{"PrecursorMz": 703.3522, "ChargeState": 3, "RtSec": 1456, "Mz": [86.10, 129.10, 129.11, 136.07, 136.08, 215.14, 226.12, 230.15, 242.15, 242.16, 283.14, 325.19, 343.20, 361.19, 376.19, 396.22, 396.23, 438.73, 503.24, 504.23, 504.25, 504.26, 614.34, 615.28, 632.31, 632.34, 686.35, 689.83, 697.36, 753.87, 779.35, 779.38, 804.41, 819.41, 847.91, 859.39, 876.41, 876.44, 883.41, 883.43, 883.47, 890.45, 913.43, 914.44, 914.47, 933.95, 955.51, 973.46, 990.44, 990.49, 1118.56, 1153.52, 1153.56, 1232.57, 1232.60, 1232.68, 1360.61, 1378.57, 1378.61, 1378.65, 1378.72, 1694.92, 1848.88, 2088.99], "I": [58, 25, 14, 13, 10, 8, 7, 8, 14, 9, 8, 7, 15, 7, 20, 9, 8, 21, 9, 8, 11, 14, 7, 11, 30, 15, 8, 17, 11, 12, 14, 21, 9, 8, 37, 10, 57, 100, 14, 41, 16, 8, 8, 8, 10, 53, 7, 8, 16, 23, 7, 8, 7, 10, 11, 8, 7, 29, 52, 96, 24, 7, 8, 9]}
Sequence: GALTASTKPGAYNPFQQGSGR
Probability: 99%
Modifications: none
Elemental formula: C91H142N28O30
Calculated monoisotopic mass: 2107.0447 Da
Share of listed intensity explained: 56%
Cleavages seen: 13 of 20
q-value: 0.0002
Neutral mass: 2107.035 Da
Matched peaks: 86.10 -> Imm-L/I, 136.07 -> Imm-Y, 215.14 -> LT internal, 242.15 -> b3, 325.19 -> b4-H2O, 343.20 -> b4, 376.19 -> y4, 396.22 -> b5-H2O, 504.25 -> y5, 615.28 -> y6-NH3, 632.31 -> y6, 689.83 -> y13++, 697.36 -> prec-H2O+++, 753.87 -> y14++, 779.38 -> y7, 804.41 -> y15++, 847.91 -> y16++, 859.39 -> y8-NH3, 876.44 -> y8, 883.43 -> y17++, 933.95 -> y18++, 955.51 -> b11, 973.46 -> y9-NH3, 990.49 -> y9, 1153.56 -> y10, 1378.65 -> y13, 1848.88 -> y18-H2O

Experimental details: Source species: Streptomyces globisporus. Streptomyces isolates from the rhizosphere of wild medicinal plants are screened for novel bioactive compounds, with shotgun proteomics used to support discovery and characterization. Isolates were grown in ISP-4 broth for three days and their intracellular proteins were profiled. The sample: material: mycelium; setting: rhizosphere isolate of wild medicinal plants; medium: ISP-4 broth; time: 3 days growth; extract: intracellular proteins, tryptic digest. Protease for the digest: trypsin. For these measurements the instrument was TripleTOF 5600.